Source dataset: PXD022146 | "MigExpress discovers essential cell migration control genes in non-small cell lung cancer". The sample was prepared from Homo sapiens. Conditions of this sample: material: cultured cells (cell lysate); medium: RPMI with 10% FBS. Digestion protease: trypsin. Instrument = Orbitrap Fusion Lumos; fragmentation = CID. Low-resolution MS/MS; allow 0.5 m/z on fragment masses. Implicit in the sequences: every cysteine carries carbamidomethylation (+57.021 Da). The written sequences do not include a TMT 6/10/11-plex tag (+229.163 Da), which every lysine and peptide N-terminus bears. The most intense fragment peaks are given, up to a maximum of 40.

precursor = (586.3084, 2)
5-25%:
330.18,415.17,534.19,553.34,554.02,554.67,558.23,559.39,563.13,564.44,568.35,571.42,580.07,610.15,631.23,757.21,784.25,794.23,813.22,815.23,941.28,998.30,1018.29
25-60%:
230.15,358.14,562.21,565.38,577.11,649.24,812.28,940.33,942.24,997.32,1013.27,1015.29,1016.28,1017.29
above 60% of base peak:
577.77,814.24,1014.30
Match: QGFSYQGR
Confidence in the match: 99%
Chemical formula: C49[13C]4H79N14[15N]O15 | Intensity explained: 49% | Source protein: 28S rRNA (cytosine-C(5))-methyltransferase (NSUN5, Q96P11) | Residues: 157-164 | Measured neutral mass: 1170.602 Da | Order not fixed by the main ion series: none
Peak assignments: 814.24 y7+, 577.11 parent-H2O++, 940.33 b6+, 649.24 b4+, 358.14 b1+, 812.28 b5+, 562.21 b3+, 997.32 b7+, 815.23 y7+ isotope, 610.15 y5+, 330.18 a1+, 631.23 b4-H2O+, 415.17 b2+, 757.21 y6+, 813.22 b5+ isotope, 941.28 b6+ isotope, 794.23 b5-H2O+, 563.13 b3+ isotope, 534.19 a3+, 998.30 b7+ isotope